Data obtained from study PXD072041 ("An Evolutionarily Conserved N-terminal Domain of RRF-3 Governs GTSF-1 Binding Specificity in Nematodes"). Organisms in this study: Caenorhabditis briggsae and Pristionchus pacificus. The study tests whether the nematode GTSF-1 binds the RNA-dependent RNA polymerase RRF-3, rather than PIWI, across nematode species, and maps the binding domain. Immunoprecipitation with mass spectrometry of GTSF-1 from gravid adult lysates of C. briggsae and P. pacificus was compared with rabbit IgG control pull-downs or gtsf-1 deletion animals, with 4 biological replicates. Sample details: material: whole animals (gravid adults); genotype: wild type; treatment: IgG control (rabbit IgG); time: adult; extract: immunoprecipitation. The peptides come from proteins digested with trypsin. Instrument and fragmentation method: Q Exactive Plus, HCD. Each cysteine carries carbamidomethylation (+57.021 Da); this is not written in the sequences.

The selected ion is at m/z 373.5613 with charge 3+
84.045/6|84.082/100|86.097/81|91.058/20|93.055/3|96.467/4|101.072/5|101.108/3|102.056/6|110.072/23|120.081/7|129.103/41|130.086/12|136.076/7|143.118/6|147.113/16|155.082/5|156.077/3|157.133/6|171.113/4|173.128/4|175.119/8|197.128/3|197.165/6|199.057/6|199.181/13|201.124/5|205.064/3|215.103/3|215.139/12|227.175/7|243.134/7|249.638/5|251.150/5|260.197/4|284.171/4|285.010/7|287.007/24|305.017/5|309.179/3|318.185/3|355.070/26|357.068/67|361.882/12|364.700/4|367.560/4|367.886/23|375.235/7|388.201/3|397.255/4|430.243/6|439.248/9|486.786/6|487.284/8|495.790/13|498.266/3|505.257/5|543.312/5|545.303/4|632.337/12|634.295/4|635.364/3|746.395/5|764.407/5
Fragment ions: {"147.113": "y1 +K", "284.171": "y2 +H", "397.255": "y3 +L", "635.364": "y5 +TH", "318.185": "y5++", "764.407": "y6 +E", "439.248": "y7++ +L", "495.790": "y8++ +L", "486.786": "b8++", "129.103": "y1-H2O", "130.086": "y1-NH3", "309.179": "y5-H2O++", "746.395": "y6-H2O", "430.243": "y7-H2O++", "101.108": "a1", "367.560": "precursor-H2O+++", "367.886": "precursor-NH3+++", "84.045": "E-H2O immonium", "84.082": "K-NH3 immonium", "86.097": "L/I immonium", "102.056": "E immonium", "110.072": "H immonium", "487.284": "b8++ M+1"}
Putative peptide: KLLETHLHK (prob. 0.99)
Mass error: +1.2 ppm
Backbone bonds with an ion: 7 of 8
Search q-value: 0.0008
From protein: Proteasome subunit beta (WBGene00116231, A0A2A6B4K2)
Precursor neutral mass: 1117.662 Da